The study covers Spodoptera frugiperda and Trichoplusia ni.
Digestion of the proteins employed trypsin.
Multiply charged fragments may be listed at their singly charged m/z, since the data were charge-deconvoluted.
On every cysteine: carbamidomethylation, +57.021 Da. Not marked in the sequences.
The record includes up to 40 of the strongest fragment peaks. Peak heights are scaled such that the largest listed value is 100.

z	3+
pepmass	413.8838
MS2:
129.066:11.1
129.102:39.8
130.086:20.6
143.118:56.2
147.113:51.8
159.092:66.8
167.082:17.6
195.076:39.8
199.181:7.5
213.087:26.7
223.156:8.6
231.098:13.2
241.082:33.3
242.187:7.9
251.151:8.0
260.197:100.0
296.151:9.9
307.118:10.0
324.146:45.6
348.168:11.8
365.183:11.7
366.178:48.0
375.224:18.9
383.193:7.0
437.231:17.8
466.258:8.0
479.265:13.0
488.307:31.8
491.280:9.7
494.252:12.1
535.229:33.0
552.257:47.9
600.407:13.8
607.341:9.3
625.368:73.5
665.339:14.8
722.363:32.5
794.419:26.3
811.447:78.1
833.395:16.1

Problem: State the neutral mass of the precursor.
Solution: M = (m/z − 1.00728) × 3 = 1238.630 Da.

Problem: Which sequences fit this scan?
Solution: EEGIWHIDLK [0.99]

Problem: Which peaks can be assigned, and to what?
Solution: 129.102: y1-H2O, 130.086: y1-NH3, 147.113: y1, 159.092: imm. W, 223.156: internal HI-CO, 231.098: a2, 241.082: b2-H2O, 242.187: y2-H2O, 251.151: internal HI, 260.197: y2, 296.151: internal WH-CO, 324.146: internal WH, 366.178: internal HID, 375.224: y3, 437.231: internal IWH, 479.265: internal HIDL, 488.307: y4, 491.280: y8^2+, 494.252: internal GIWH, 552.257: internal WHID, 625.368: y5, 794.419: y6-NH3, 811.447: y6

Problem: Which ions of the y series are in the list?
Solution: y1, y2, y3, y4, y5, y6 and y8.